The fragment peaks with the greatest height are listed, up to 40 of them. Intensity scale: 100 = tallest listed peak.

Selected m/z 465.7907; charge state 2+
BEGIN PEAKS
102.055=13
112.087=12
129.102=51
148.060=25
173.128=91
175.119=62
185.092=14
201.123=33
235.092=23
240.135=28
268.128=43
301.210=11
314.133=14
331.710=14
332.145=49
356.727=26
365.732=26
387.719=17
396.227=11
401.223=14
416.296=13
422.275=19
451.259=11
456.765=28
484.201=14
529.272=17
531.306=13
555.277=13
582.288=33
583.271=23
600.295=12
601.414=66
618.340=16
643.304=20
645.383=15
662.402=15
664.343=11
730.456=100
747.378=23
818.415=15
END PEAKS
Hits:
1. SLEGKLKR: very high, 99%
PTMs: none; Chemical formula: C40H75N13O12; Calculated mass: 929.5658 Da; Precursor error: +1.1 ppm; Protein's organism: Akkermansia muciniphila; Measured neutral mass: 929.567 Da
Fragment assignments: 102.055 is imm. E; 112.087 is imm. R-NH3; 173.128 is a2; 175.119 is y1; 201.123 is b2; 301.210 is y5++; 356.727 is y6-H2O++; 365.732 is y6++; 416.296 is y3; 422.275 is y7++; 601.414 is y5; 730.456 is y6

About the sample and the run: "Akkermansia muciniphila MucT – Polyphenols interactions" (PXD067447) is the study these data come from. The biological source of the sample is Akkermansia muciniphila ATCC BAA-835. The sample: strain: MucT (ATCC BAA-835); material: cells; medium: basal medium; treatment: vehicle control; time: 12 h. Proteolysis was carried out with trypsin. These are HCD spectra acquired on Orbitrap Exploris 480.